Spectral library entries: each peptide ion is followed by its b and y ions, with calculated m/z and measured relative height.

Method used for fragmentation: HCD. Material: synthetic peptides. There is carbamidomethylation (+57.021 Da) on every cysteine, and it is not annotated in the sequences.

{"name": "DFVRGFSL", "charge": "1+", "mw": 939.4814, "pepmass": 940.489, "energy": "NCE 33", "Mz": [219.134, 263.103, 362.171, 366.202, 518.272, 575.294, 579.325, 678.393, 722.362, 809.394, 825.462], "rel_int": [60, 430, 140, 10, 390, 40, 100, 60, 40, 100, 999], "label": ["y2", "b2", "b3", "y3", "b4", "b5", "y5", "y6", "b6", "b7", "y7"]}

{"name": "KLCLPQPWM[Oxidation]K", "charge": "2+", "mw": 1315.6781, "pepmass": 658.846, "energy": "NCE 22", "Mz": [147.113, 242.186, 294.148, 402.217, 515.301, 538.257, 577.280, 585.794, 594.799, 740.412, 802.392, 915.476, 1023.544, 1075.506, 1170.580, 1188.590], "rel_int": [160, 240, 190, 190, 729, 80, 869, 240, 260, 739, 999, 210, 160, 440, 220, 370], "label": ["y1", "b2", "y2", "b3", "b4", "y8(2+)", "y4", "b9(2+)", "y9(2+)", "b6", "y6", "y7", "b8", "y8", "b9", "y9"]}

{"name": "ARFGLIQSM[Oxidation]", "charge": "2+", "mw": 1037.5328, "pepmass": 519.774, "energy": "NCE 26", "Mz": [166.053, 228.146, 253.085, 329.705, 375.214, 381.144, 393.735, 432.235, 437.251, 494.228, 545.319, 658.404, 786.462, 811.402, 873.494], "rel_int": [310, 60, 809, 10, 10, 180, 30, 20, 30, 70, 230, 659, 999, 50, 270], "label": ["y1", "b2", "y2", "b6(2+)", "b3", "y3", "b7(2+)", "b4", "b8(2+)", "y4", "b5", "b6", "b7", "y7", "b8"]}

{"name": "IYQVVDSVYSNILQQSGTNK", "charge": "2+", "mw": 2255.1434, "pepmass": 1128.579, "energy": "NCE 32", "Mz": [277.155, 362.203, 405.213, 419.225, 504.282, 506.257, 603.350, 634.315, 762.374, 875.458, 904.477, 1102.585, 1189.617, 1352.680, 1451.749, 1538.781, 1653.808], "rel_int": [174, 65, 999, 65, 434, 217, 87, 261, 304, 348, 65, 195, 413, 521, 87, 65, 87], "label": ["b2", "y3", "b3", "y4", "b4", "y5", "b5", "y6", "y7", "y8", "b8", "y10", "y11", "y12", "y13", "y14", "y15"]}

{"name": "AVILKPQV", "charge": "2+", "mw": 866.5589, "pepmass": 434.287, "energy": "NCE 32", "Mz": [118.086, 171.113, 246.145, 284.197, 343.198, 349.234, 471.293, 584.377, 697.461], "rel_int": [30, 220, 40, 40, 999, 10, 260, 230, 220], "label": ["y1", "b2", "y2", "b3", "y3", "y6(2+)", "y4", "y5", "y6"]}

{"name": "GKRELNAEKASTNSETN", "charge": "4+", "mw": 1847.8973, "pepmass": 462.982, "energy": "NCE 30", "Mz": [133.061, 234.108, 292.679, 449.741, 467.248, 471.267, 496.258, 513.788, 549.307, 555.268, 572.955, 584.352, 592.823, 643.347, 698.394, 700.368, 743.884, 808.405, 898.474], "rel_int": [999, 130, 30, 70, 70, 50, 240, 50, 90, 140, 50, 40, 60, 120, 60, 350, 420, 290, 140], "label": ["y1", "y2", "b5(2+)", "b8(2+)", "b13(3+)", "b4", "b14(3+)", "b9(2+)", "b10(2+)", "y15(3+)", "b16(3+)", "b5", "b11(2+)", "b12(2+)", "b6", "b13(2+)", "b14(2+)", "b15(2+)", "b8"]}

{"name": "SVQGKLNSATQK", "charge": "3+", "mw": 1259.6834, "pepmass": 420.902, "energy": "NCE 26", "Mz": [147.113, 187.108, 275.171, 315.166, 376.219, 445.259, 447.256, 473.769, 534.288, 537.799, 587.333, 648.331, 761.415, 889.510, 946.532], "rel_int": [162, 486, 81, 54, 162, 162, 81, 648, 189, 999, 54, 297, 351, 54, 54], "label": ["y1", "b2", "y2", "b3", "y3", "y8(2+)", "y4", "y9(2+)", "y5", "y10(2+)", "y11(2+)", "y6", "y7", "y8", "y9"]}

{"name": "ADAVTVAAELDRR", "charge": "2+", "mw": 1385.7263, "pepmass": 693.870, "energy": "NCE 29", "Mz": [175.119, 187.071, 258.108, 331.220, 357.177, 415.728, 458.225, 465.262, 515.786, 557.293, 559.331, 565.320, 600.838, 628.330, 658.352, 688.374, 699.367, 759.411, 828.410, 830.448, 929.516, 941.494, 1030.564, 1056.521, 1212.622], "rel_int": [160, 30, 180, 549, 60, 30, 50, 30, 60, 50, 40, 50, 999, 40, 20, 20, 30, 40, 20, 50, 20, 10, 50, 40, 30], "label": ["y1", "b2", "b3", "y2", "b4", "y7(2+)", "b5", "y8(2+)", "y9(2+)", "b6", "y4", "y10(2+)", "y11(2+)", "b7", "y12(2+)", "y5", "b8", "y6", "b9", "y7", "y8", "b10", "y9", "b11", "b12"]}

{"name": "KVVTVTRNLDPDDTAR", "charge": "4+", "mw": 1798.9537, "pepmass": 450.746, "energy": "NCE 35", "Mz": [174.106, 175.119, 228.171, 246.156, 300.187, 327.239, 337.659, 347.204, 392.756, 428.287, 449.777, 462.231, 506.319, 527.355, 557.960, 563.833, 577.258, 612.359, 637.310, 674.310, 898.547], "rel_int": [31, 624, 156, 375, 16, 140, 468, 702, 31, 203, 343, 999, 94, 47, 172, 608, 593, 78, 62, 406, 16], "label": ["y3(2+)", "y1", "b2", "y2", "b8(3+)", "b3", "y6(2+)", "y3", "b7(2+)", "b4", "b8(2+)", "y4", "b9(2+)", "b5", "y15(3+)", "b10(2+)", "y5", "b11(2+)", "y11(2+)", "y6", "b8"]}

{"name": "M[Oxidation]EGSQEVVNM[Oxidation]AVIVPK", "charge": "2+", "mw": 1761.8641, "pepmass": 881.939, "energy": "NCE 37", "Mz": [147.113, 244.166, 277.085, 334.107, 343.234, 421.139, 456.318, 549.197, 555.386, 626.424, 678.240, 777.308, 876.377, 887.502, 986.570, 990.420, 1085.639, 1208.492], "rel_int": [180, 999, 340, 140, 210, 60, 80, 30, 30, 20, 60, 60, 40, 30, 30, 20, 20, 10], "label": ["y1", "y2", "b2", "b3", "y3", "b4", "y4", "b5", "y5", "y6", "b6", "b7", "b8", "y8", "y9", "b9", "y10", "b11"]}

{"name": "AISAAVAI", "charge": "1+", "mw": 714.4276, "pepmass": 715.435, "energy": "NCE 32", "Mz": [185.128, 272.160, 343.198, 414.235, 513.303, 531.314, 584.340], "rel_int": [260, 210, 579, 999, 340, 20, 10], "label": ["b2", "b3", "b4", "b5", "b6", "y6", "b7"]}